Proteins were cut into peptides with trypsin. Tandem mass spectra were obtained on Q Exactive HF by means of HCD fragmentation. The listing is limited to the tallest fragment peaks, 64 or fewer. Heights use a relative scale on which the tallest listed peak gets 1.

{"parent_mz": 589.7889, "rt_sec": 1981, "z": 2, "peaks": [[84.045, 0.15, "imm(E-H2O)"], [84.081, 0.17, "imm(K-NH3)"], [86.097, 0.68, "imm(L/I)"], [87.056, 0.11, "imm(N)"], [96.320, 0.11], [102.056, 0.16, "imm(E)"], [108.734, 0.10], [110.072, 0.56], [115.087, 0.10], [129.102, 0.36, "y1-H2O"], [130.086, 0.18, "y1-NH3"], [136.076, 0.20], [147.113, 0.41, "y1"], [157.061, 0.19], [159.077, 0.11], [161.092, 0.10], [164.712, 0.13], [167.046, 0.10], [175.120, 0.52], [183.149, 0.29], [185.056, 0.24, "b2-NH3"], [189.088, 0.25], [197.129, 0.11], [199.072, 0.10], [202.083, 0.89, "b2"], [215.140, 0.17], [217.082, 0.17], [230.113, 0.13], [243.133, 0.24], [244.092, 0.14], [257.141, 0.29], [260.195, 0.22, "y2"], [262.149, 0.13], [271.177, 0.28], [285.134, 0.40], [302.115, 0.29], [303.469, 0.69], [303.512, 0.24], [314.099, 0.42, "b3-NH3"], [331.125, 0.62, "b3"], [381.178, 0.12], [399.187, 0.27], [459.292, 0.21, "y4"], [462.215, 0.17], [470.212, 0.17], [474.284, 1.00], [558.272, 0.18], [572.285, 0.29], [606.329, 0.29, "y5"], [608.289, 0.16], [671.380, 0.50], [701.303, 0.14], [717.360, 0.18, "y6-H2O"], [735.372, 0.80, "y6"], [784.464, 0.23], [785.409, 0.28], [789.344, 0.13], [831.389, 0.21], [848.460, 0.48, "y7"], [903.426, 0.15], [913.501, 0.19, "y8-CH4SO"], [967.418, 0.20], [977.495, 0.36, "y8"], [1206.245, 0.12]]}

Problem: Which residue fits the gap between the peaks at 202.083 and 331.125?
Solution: A residue mass of 129.043, that of glutamate (E), matches the observed gap of 129.042.

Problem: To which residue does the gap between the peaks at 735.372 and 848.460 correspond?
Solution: A residue mass of 113.084, that of leucine or isoleucine (L/I), matches the observed gap of 113.088.

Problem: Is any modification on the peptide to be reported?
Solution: Yes; oxidation on M6.

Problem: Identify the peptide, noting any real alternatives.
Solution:
1) SNELEM(ox)AQLK [99%]